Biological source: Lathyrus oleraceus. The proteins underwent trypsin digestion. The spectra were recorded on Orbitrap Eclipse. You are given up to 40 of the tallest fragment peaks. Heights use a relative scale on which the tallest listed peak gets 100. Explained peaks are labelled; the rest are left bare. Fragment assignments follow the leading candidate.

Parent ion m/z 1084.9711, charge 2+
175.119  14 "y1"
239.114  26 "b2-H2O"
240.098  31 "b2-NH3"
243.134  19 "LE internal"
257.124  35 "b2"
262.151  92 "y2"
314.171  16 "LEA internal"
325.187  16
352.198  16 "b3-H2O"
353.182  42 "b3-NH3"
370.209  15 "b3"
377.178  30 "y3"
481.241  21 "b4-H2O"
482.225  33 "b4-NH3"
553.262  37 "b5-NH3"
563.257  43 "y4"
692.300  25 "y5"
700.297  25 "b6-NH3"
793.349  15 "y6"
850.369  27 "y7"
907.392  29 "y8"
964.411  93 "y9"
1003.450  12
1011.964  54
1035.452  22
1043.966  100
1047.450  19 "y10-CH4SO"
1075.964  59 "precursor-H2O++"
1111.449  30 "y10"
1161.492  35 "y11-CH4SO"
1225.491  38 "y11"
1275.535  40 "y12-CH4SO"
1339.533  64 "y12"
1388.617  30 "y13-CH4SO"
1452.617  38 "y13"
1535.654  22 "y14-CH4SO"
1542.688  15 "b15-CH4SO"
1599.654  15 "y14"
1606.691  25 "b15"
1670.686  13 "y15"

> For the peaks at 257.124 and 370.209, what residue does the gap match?
Observed 113.085, residue mass 113.084, matched to leucine or isoleucine (L/I).

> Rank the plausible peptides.
QQLEAM[Oxidation]LNNM[Oxidation]GGGTEWDSR (near certain, 99%)

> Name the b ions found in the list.
b2, b3 and b15.

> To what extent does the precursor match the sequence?
The theoretical m/z is 1084.9704, which gives an error of +0.6 ppm.

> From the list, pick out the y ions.
y1, y2, y3, y4, y5, y6, y7, y8, y9, y10, y11, y12, y13, y14 and y15.